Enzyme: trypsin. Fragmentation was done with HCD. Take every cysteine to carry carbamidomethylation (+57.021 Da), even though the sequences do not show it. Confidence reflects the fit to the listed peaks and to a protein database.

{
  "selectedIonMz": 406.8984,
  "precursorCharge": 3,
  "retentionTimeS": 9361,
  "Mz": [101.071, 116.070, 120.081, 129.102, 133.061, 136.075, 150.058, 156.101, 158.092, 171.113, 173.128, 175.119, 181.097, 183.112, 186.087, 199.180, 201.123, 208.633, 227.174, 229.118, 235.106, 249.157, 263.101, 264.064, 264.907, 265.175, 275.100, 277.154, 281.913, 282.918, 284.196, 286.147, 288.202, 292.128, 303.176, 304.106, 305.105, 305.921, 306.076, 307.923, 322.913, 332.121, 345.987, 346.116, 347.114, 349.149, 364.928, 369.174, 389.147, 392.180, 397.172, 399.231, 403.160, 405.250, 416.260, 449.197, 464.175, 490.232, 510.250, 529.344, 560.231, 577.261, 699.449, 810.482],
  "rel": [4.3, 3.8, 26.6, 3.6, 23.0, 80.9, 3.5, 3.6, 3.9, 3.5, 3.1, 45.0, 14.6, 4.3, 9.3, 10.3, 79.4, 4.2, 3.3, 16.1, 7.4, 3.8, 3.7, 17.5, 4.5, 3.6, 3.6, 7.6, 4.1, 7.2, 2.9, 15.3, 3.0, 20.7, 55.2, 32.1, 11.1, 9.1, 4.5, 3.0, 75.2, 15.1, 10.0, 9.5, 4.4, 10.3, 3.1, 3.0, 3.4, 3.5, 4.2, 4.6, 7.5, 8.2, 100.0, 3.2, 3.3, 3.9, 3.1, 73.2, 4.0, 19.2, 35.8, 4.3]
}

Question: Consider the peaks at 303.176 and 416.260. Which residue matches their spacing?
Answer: A residue mass of 113.084, that of leucine or isoleucine (L/I), matches the observed gap of 113.084.

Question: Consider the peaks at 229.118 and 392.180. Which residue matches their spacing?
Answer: The two peaks differ by 163.062; this matches tyrosine (Y), residue mass 163.063.

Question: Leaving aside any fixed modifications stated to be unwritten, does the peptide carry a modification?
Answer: No, nothing to report.

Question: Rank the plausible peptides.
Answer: DLYQGLLLQR
Confidence: 99%

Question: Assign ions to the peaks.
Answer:
  175.119 y_1
  303.176 y_2
  416.260 y_3
  208.633 y_3 2+
  529.344 y_4
  265.175 y_4 2+
  699.449 y_6
  229.118 b_2
  392.180 b_3
  577.261 b_5
  158.092 y_1-NH3
  286.147 y_2-NH3
  399.231 y_3-NH3
  810.482 y_7-NH3
  560.231 b_5-NH3
  201.123 a_2
  171.113 internal-GL
  186.087 internal-QG
  199.180 internal-LL-CO
  227.174 internal-LL
  249.157 internal-LY-CO
  277.154 internal-LY
  284.196 internal-GLL
  292.128 internal-YQ
  349.149 internal-YQG
  101.071 Q immonium
  136.075 Y immonium

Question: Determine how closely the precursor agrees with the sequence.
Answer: The m/z calculates to 406.8996, so the error is -2.8 ppm.

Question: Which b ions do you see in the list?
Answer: b2, b3 and b5.

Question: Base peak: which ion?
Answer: mz=416.260; ion=y_3; description=the last 3 residues (LQR), charge 1+

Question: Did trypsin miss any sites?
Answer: No site was missed.